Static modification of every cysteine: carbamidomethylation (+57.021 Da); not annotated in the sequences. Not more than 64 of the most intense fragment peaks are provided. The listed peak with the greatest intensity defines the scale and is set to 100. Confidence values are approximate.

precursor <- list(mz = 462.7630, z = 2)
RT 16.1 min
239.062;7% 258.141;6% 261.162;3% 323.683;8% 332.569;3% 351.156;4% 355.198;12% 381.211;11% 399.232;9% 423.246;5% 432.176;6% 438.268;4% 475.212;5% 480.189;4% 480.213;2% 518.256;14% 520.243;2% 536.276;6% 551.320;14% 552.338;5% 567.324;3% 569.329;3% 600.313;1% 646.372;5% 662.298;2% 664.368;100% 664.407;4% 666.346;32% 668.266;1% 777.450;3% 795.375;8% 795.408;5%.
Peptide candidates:
  FIPEKYK (0.95)
Modifications: none
Formula: C46H69N9O11
Calculated monoisotopic mass: 923.5117 Da
Error: -0.2 ppm
Matched intensity: 45%
Order taken from the database: K5-K7
Explained peaks:
239.062;7% [n/a] 258.141;6% [n/a] 261.162;3% [b2] 323.683;8% [y5-H2O 2+] 332.569;3% [n/a] 351.156;4% [n/a] 355.198;12% [int PEK] 381.211;11% [n/a] 399.232;9% [n/a] 423.246;5% [n/a] 432.176;6% [n/a] 438.268;4% [y3] 475.212;5% [n/a] 480.189;4% [n/a] 480.213;2% [n/a] 518.256;14% [n/a] 520.243;2% [n/a] 536.276;6% [n/a] 551.320;14% [n/a] 552.338;5% [n/a] 567.324;3% [y4] 569.329;3% [n/a] 600.313;1% [n/a] 646.372;5% [n/a] 662.298;2% [n/a] 664.368;100% [y5] 664.407;4% [n/a] 666.346;32% [n/a] 668.266;1% [n/a] 777.450;3% [y6] 795.375;8% [n/a] 795.408;5% [n/a].

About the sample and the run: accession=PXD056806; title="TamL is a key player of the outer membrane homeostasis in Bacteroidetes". Taxonomy: Flavobacterium johnsoniae. Sample conditions: medium: CYE medium. Peptides were produced with trypsin as the protease. These spectra were measured on timsTOF Pro.